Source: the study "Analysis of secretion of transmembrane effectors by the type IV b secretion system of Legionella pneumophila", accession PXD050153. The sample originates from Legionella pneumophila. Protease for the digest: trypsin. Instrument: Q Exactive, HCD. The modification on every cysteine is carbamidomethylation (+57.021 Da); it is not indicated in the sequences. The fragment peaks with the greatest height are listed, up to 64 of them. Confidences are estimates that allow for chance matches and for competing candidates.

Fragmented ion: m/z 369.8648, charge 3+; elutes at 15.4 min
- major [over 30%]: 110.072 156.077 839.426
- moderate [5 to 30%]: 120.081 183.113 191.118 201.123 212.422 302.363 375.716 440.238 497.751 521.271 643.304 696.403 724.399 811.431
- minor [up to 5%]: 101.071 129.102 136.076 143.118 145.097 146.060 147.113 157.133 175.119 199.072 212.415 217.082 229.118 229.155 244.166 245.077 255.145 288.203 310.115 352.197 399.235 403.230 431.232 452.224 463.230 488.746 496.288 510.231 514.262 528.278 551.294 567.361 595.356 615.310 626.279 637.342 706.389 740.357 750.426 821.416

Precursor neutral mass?
Multiplying (m/z − 1.00728) by 3 gives a neutral mass of 1106.573 Da.

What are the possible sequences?
LDELREPVH 0.99

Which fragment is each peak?
imm H = 110.07, y1 = 156.08, a2 = 201.12, int(DE-CO) = 217.08, b2 = 229.12, int(DE) = 245.08, y2 = 255.15, y3 = 352.20, y6++ = 375.72, int(ELR) = 399.24, y7-H2O++ = 431.23, y7++ = 440.24, y4-H2O = 463.23, y8-H2O++ = 488.75, int(LREP) = 496.29, y8++ = 497.75, int(DELR) = 514.26, int(ELRE) = 528.28, y5 = 637.34, y6 = 750.43

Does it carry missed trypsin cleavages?
Total missed: 1 (after R5).

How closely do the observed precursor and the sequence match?
Against the calculated m/z of 369.8646, the error is +0.5 ppm.

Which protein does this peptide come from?
ABC transporter ATP-binding protein (JBJ86_09040, A0AAN5PJM0), residues 572 to 580 (not unique: other genes encoding it, 2).